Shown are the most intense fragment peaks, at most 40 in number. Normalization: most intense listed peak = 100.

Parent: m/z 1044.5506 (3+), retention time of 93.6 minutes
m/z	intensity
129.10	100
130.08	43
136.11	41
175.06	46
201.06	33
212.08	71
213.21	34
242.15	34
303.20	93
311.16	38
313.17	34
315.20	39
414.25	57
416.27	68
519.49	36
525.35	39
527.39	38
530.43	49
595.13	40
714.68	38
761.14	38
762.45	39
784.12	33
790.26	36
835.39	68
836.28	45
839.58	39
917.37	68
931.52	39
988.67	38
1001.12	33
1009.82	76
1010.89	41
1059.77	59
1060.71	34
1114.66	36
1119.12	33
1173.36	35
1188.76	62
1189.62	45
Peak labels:
ion	m/z
y2 +RK	303.20
y4 +TD	519.49
y8	917.37
y9 +A	988.67
y10 +A	1059.77
y11 +E	1188.76
y15(2+)	790.26
y19(2+)	1009.82
b3 +ADK	315.20
b4 +V	414.25
b5 +L	527.39
b8 +QAI	839.58
b11 +GFA	1114.66
y1-H2O	129.10
imm. Y	136.11
y10 isotope	1060.71
y11 isotope	1189.62
Leading candidate: ADKVLQAIGFAPNVEGYGLEAAGVELTDRK
Assignment confidence: 0.90
Formula: C139H223N37O45 | Calculated monoisotopic mass: 3130.6299 Da | Error: +0.0 ppm | Bond coverage: 12 of 29 | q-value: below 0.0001 | Protein's organism: Mycolicibacterium smegmatis | Observed mass: 3130.630 Da | Stretches of unproven order: A1-K3, Q6-I8, G9-A11, P12-E15, G16-L19, G23-L26, T27-D28, R29-K30

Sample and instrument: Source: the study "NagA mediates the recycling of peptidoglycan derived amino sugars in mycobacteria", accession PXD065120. Organism(s): Mycolicibacterium smegmatis. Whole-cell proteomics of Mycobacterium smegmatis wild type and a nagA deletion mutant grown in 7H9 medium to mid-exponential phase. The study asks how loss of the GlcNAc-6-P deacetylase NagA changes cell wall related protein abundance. Recorded for this sample: material: whole cells; medium: Middlebrook 7H9; time: mid-exponential phase (OD600 0.8); genotype: wild type. Digestion enzyme: trypsin. Run on Orbitrap Fusion. The fragment scans are low resolution (about ±0.5 m/z).